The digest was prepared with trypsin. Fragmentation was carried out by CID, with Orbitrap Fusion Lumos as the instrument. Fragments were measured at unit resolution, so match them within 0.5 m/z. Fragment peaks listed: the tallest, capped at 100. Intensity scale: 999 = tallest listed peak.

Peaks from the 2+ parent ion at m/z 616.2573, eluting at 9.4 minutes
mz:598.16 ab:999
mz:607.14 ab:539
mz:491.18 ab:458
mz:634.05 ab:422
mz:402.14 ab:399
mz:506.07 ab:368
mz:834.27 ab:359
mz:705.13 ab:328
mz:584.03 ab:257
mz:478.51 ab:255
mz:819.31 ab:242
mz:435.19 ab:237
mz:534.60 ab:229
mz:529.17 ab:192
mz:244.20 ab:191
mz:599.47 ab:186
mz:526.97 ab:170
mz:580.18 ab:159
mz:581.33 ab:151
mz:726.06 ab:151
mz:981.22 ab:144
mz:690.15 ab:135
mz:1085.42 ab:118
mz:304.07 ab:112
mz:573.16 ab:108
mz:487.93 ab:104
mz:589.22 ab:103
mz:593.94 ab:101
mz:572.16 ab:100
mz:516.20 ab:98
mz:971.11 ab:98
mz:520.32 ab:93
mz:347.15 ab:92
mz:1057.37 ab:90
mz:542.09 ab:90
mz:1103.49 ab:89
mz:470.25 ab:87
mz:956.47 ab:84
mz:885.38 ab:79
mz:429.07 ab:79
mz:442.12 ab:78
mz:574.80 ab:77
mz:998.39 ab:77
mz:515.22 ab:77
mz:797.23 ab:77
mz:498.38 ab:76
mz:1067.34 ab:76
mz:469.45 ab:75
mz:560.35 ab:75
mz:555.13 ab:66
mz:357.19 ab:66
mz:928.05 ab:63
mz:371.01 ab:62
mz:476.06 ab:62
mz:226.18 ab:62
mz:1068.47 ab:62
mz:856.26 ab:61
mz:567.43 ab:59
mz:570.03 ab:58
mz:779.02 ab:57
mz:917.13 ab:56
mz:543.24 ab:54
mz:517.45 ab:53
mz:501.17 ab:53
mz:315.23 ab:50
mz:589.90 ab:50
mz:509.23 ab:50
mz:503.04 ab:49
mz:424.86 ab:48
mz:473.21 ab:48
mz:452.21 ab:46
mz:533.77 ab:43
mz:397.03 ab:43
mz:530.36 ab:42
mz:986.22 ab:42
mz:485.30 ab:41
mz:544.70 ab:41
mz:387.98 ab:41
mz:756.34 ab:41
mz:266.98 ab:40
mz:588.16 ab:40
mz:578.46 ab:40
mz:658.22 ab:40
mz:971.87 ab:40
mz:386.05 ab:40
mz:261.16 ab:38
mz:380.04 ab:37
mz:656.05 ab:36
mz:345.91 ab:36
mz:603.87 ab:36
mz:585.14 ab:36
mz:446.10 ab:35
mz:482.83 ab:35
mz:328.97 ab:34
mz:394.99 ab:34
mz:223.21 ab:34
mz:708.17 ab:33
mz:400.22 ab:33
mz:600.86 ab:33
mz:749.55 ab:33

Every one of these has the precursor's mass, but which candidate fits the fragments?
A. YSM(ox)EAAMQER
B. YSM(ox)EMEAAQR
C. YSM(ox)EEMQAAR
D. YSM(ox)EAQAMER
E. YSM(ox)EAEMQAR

Candidate D.

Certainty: confident, 99%
What each peak is: 598.16 (b5), 607.14 (precursor-18(2+)), 491.18 (y8(2+)), 634.05 (y5), 506.07 (y4), 834.27 (y7), 705.13 (y6), 435.19 (y3), 534.60 (y9(2+)), 526.97 (b4), 580.18 (b5-18), 726.06 (b6), 981.22 (y8), 304.07 (y2), 1057.37 (b9), 797.23 (b7), 928.05 (b8), 380.04 (b3-18), 708.17 (b6-18)